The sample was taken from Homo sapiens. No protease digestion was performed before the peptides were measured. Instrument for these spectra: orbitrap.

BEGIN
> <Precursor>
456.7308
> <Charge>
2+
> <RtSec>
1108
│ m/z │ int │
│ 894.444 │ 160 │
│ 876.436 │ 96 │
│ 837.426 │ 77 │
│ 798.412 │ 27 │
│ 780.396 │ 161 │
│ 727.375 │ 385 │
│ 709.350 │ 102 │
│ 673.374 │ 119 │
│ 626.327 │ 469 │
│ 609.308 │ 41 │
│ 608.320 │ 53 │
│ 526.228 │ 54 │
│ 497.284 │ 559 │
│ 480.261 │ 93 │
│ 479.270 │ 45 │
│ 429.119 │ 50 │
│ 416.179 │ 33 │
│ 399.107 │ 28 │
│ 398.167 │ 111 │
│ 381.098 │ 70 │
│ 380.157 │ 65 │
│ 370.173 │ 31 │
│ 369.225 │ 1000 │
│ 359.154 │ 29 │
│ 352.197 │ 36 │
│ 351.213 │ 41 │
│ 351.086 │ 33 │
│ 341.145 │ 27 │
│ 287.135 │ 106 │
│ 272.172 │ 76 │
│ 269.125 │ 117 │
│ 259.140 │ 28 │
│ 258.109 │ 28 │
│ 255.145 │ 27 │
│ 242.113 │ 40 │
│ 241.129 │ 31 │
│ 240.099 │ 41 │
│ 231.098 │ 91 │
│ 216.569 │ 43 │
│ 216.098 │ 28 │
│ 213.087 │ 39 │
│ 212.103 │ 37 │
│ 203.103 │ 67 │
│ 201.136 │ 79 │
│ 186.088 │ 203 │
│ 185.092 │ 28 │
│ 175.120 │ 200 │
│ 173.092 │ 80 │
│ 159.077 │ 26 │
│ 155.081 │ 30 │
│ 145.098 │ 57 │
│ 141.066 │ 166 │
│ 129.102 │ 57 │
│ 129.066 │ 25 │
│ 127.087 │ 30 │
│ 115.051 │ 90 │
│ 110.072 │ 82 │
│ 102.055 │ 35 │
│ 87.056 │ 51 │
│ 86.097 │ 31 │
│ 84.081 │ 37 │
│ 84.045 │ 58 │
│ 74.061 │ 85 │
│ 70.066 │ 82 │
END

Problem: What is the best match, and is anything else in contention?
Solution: GGATEQPPR
Confidence: confident, 99%
Also possible: n/a

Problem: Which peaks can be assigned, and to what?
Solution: 175.12 y1, 272.17 y2, 369.23 y3, 497.28 y4, 626.33 y5, 727.38 y6, 798.41 y7, 115.05 b2, 186.09 b3, 287.14 b4, 416.18 b5, 255.15 y2-NH3, 351.21 y3-H2O, 352.20 y3-NH3, 480.26 y4-NH3, 608.32 y5-H2O, 780.40 y7-H2O, 837.43 y8-H2O, 269.13 b4-H2O, 398.17 b5-H2O, 526.23 b6-H2O, 87.06 a2, 259.14 a4, 129.07 GA internal, 145.10 AT-CO internal, 155.08 AT-H2O internal, 173.09 AT internal, 203.10 TE-CO internal, 213.09 TE-H2O internal, 231.10 TE internal, 240.10 EQ-H2O internal, 258.11 EQ internal, 341.15 TEQ-H2O internal, 359.15 TEQ internal, 70.07 immonium P, 74.06 immonium T, 84.05 immonium E-H2O, 102.06 immonium E

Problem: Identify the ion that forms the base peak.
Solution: m/z 369.225 is assigned as y3, that is, the last 3 residues (PPR), charge 1+.